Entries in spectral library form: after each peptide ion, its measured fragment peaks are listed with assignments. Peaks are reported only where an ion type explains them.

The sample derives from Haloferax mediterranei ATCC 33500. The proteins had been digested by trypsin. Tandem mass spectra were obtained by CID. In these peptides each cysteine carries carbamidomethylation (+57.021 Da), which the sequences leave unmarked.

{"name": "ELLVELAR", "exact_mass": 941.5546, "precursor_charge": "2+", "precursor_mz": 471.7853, "msms": [[72.0798, 385, "immonium V"], [86.0959, 999, "immonium L/I"], [102.0553, 51, "a1"], [175.1175, 110, "y1"], [213.1567, 34, "internal-LV"], [215.1381, 454, "a2"], [225.1243, 104, "b2-H2O"], [243.1327, 486, "b2"], [246.1570, 280, "y2"], [294.1841, 25, "y5^2+"], [338.2034, 242, "b3-H2O"], [350.7181, 256, "y6^2+"], [356.2154, 46, "b3"], [359.2402, 364, "y3"], [437.2744, 137, "b4-H2O"], [455.2865, 40, "b4"], [488.2815, 708, "y4"], [566.3132, 30, "b5-H2O"], [570.3229, 18, "y5-NH3"], [587.3483, 829, "y5"], [700.4312, 423, "y6"], [750.4423, 25, "b7-H2O"]]}
Confidence in the match: high

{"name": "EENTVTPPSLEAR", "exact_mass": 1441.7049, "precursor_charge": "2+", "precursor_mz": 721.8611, "msms": [[60.0435, 108, "immonium S"], [70.0632, 115, "immonium P"], [72.0798, 310, "immonium V"], [175.1180, 97, "y1"], [201.1249, 111, "internal-TV"], [216.0980, 115, "internal-NT"], [231.0961, 78, "a2"], [246.1572, 144, "y2"], [373.1352, 118, "b3"], [456.1716, 189, "b4-H2O"], [474.1815, 173, "b4"], [488.2834, 197, "y4"], [555.2347, 238, "b5-H2O"], [573.2506, 110, "b5"], [657.2833, 84, "b6-NH3"], [672.3631, 82, "y6"], [674.2975, 105, "b6"], [712.8461, 173, "prec-H2O^2+"], [769.4164, 952, "y7"], [870.4662, 999, "y8"], [969.5240, 304, "y9"], [1070.5906, 72, "y10"]]}
Confidence in the match: high

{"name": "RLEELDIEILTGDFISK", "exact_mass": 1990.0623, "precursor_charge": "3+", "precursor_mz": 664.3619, "msms": [[84.0804, 110, "immonium K-NH3"], [86.0960, 999, "immonium L/I"], [102.0532, 130, "immonium E"], [120.0809, 107, "immonium F"], [159.0749, 41, "internal-TG"], [243.1347, 53, "internal-LE"], [488.2841, 50, "y9-H2O^2+"], [499.7669, 55, "b8^2+"], [528.2712, 44, "b4"], [556.3104, 120, "b9^2+"], [641.3533, 42, "b5"], [658.3595, 43, "prec-H2O^3+"], [666.3450, 166, "y6"], [756.3845, 231, "b6"], [767.3925, 269, "y7"], [869.4701, 49, "b7"], [870.4714, 94, "b15-H2O^2+"], [880.4832, 141, "y8"], [998.5103, 252, "b8"], [1111.5938, 40, "b9"]]}
Confidence in the match: high

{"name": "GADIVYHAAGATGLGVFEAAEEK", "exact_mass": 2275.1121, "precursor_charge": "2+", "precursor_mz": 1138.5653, "msms": [[72.0787, 237, "immonium V"], [86.0945, 948, "immonium L/I"], [120.0800, 277, "immonium F"], [244.0908, 481, "b3"], [272.1204, 187, "internal-EAA"], [276.1534, 693, "y2"], [301.1272, 294, "internal-YH"], [329.1810, 557, "internal-TGLG"], [387.1869, 760, "y3-H2O"], [405.1929, 545, "y3"], [547.2797, 340, "y5"], [676.3141, 217, "y6"], [756.3553, 364, "b7"], [827.3959, 472, "b8"], [829.4097, 240, "y17^2+"], [898.4312, 999, "b9"], [922.4449, 236, "y8"], [1017.0038, 408, "y20^2+"], [1074.5164, 207, "y21^2+"], [1130.0519, 319, "prec-NH3^2+"], [1378.6848, 719, "y14"], [1449.7109, 242, "y15"], [1453.7144, 209, "b16"], [1520.7524, 257, "y16"], [1657.8075, 208, "y17"]]}
Confidence in the match: high

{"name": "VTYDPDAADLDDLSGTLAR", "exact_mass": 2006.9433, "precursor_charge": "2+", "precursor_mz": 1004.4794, "msms": [[136.0759, 595, "immonium Y"], [173.1271, 380, "a2"], [183.1098, 100, "b2-H2O"], [201.1221, 114, "b2"], [246.1521, 305, "y2"], [346.1760, 203, "b3-H2O"], [359.2429, 223, "y3"], [380.1449, 233, "internal-TYD"], [479.2120, 999, "b4"], [517.3066, 278, "y5"], [576.2670, 143, "b5"], [604.3456, 421, "y6"], [691.2872, 107, "b6"], [717.4266, 187, "y7"], [744.3179, 105, "b7-H2O"], [762.3222, 331, "b7"], [765.3749, 678, "y15^2+"], [822.8918, 170, "y16^2+"], [833.3683, 176, "b8"], [834.3707, 181, "b8 iso1"], [904.4327, 110, "y17^2+"], [947.4689, 238, "y9"], [954.9373, 121, "y18^2+"], [995.4704, 232, "prec-H2O^2+"], [1043.4502, 120, "b10-H2O"], [1060.5604, 96, "y10"], [1175.5863, 194, "y11"], [1246.6320, 282, "y12"], [1404.6084, 121, "b13"], [1529.7472, 576, "y15"]]}
Confidence in the match: high

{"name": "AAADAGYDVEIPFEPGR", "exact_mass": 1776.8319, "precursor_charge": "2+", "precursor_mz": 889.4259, "msms": [[86.0948, 42, "immonium L/I"], [143.0816, 130, "b2"], [175.1168, 28, "y1"], [244.0909, 29, "internal-DAG"], [311.1318, 30, "b4-H2O"], [329.1923, 514, "y3"], [372.1876, 69, "a5"], [400.1815, 77, "b5"], [439.1891, 40, "b6-H2O"], [457.2051, 48, "b6"], [458.2338, 154, "y4"], [513.2693, 27, "y9-H2O^2+"], [620.2703, 68, "b7"], [702.3549, 999, "y6"], [735.2994, 100, "b8"], [815.4407, 106, "y7"], [834.3751, 113, "b9"], [880.9000, 43, "prec-NH3^2+"], [944.4869, 148, "y8"], [945.3956, 92, "b10-H2O"], [963.4023, 170, "b10"], [1043.5439, 80, "y9"], [1076.4844, 280, "b11"], [1158.5770, 140, "y10"], [1321.6339, 48, "y11"], [1378.6521, 96, "y12"], [1449.6776, 40, "b14"]]}
Confidence in the match: high